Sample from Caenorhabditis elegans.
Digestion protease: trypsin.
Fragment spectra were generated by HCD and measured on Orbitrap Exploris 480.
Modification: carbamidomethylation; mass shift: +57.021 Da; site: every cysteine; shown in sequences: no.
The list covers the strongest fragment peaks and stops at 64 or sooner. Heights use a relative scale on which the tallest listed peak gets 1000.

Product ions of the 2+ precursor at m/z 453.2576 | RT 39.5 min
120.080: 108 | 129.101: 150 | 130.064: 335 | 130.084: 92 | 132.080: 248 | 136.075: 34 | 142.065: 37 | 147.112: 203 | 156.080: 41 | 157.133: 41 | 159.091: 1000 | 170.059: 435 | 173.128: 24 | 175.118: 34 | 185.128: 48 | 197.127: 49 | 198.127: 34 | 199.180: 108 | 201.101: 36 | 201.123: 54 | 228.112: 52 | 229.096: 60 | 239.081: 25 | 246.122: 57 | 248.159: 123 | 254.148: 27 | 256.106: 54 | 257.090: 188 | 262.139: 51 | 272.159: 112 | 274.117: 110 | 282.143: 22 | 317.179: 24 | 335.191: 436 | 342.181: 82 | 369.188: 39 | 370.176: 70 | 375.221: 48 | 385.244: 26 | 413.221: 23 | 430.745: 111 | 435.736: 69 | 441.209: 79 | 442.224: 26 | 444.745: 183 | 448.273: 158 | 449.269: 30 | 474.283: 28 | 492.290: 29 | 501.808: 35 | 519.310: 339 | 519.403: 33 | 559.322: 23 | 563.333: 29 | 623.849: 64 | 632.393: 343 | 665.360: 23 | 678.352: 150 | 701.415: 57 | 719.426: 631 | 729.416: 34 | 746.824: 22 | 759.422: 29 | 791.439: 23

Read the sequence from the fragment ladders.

Precursor m/z 453.2576, charge 2+, neutral mass 904.501 Da.

Here is the y series, read from the C-terminus and starting from water plus a proton (19.018):
y1 147.112: +128.094 = K
y2 248.159: +101.047 = T
y3 335.191: +87.032 = S
y4 448.273: +113.082 = L/I
y5 519.310: +71.037 = A
y6 632.393: +113.083 = L/I
y7 719.426: +87.033 = S
Gap from the last y ion to MH+: 186.08 = W

This spectrum was matched to WSLAISTK, which has a computed mass of 904.502 Da. These steps cannot tell L from I.

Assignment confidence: high, 99%
Fragment annotation: 129.101 = y1-H2O | 130.084 = y1-NH3 | 147.112 = y1 | 157.133 = int LA-CO | 159.091 = W immonium | 173.128 = int SL-CO | 185.128 = int LA | 201.123 = int SL | 246.122 = a2 | 248.159 = y2 | 254.148 = int SLA-H2O | 256.106 = b2-H2O | 272.159 = int SLA | 274.117 = b2 | 317.179 = y3-H2O | 335.191 = y3 | 369.188 = b3-H2O | 385.244 = int SLAI | 444.745 = p-NH3++ | 448.273 = y4 | 519.310 = y5 | 632.393 = y6 | 701.415 = y7-H2O | 719.426 = y7